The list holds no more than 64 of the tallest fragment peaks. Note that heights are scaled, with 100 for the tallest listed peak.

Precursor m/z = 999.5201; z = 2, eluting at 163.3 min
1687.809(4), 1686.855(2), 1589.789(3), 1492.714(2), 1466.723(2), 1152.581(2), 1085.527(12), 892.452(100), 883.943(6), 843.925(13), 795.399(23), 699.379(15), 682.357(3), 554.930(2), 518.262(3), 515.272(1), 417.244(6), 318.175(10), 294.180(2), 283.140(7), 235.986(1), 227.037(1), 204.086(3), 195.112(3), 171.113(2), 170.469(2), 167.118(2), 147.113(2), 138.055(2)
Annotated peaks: y1 +K at 147.11, y3 +GN at 318.18, y4 +V at 417.24, y7 +PGQ at 699.38, y11 at 1152.58, y14 +PEN at 1492.71, y15 +P at 1589.79, y15(2+) at 795.40, y16 +P at 1686.86, y16(2+) at 843.93, y17(2+) +P at 892.45, y7-17 at 682.36, y17-17(2+) at 883.94, b3-18 at 294.18, internal-PP-28 at 167.12, internal-PP at 195.11, internal-PGQ at 283.14, internal-PPPPE at 518.26
Best candidate: ITPPPPENPDQLPGQVGNK
Match probability: 0.99
Other candidates: none close
Modifications: none; Calculated monoisotopic mass: 1997.0218 Da; Matched intensity: 86%; Bond coverage: 9 of 18; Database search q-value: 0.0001; From protein: Calcium-transporting ATPase (TRIADDRAFT_25320, B3RY00); Location: 464-482; Measured neutral mass: 1997.026 Da

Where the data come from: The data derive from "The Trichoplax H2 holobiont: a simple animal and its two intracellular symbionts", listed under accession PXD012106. Derived from Trichoplax sp. H2. The sample: material: whole animals. Cleaved with trypsin. Instrument and fragmentation method: Q Exactive, HCD.